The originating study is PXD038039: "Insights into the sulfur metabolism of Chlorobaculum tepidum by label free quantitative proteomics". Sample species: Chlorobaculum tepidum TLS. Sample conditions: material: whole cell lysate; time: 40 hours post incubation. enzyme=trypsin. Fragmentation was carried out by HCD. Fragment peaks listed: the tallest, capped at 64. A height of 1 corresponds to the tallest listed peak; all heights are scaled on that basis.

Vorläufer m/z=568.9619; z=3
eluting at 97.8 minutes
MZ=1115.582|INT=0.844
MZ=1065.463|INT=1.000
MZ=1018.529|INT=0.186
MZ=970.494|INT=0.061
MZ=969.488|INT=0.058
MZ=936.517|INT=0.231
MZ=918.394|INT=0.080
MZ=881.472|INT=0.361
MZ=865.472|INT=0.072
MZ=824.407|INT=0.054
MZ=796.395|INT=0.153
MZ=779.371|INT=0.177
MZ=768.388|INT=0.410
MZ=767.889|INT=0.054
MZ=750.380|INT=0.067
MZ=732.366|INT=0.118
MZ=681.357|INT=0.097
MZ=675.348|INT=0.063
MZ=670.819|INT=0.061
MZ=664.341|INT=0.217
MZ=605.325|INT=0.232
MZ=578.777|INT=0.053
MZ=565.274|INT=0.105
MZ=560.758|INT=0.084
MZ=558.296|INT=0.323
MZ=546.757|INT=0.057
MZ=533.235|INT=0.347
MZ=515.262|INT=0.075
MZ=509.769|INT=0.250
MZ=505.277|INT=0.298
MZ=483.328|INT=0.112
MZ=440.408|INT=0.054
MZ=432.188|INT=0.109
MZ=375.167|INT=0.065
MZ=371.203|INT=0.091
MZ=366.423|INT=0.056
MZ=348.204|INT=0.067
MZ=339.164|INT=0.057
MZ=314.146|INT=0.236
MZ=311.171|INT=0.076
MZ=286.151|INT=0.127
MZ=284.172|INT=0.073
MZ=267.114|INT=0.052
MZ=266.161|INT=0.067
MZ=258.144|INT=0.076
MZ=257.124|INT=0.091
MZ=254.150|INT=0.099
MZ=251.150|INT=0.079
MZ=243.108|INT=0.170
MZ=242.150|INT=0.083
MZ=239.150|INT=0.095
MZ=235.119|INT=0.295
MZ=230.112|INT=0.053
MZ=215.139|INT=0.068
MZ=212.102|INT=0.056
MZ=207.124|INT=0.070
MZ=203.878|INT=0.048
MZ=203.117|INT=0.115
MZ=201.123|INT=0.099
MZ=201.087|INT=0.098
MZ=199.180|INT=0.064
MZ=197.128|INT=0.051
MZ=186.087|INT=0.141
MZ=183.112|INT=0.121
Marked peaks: 605.325 y(7), 768.388 y(8) +Y, 881.472 y(9) +L, 1018.529 y(10) +H, 509.769 y(10)^2, 1115.582 y(11) +P, 558.296 y(11)^2, 675.348 y(13)^2 +AY, 732.366 y(14)^2 +N, 767.889 y(15)^2 +A, 796.395 y(16)^2 +G, 242.150 b(3) +LGA, 824.407 b(8), 750.380 y(8)-H2O, 339.164 b(4)-NH3, 243.108 internal GAN, 257.124 internal ANA, 258.144 internal SGL, 314.146 internal GANA, 348.204 internal PHL
Best hit: LGANAYPHLYGGSSGLK [secure]
Modifications: none; Molecular formula: C77H117N21O23; Mass error: +0.4 ppm; Bond coverage: 9 of 16; Protein match: Chlorosome protein E (csmE, Q46386); Residues: 44-60; Precursor neutral mass: 1703.864 Da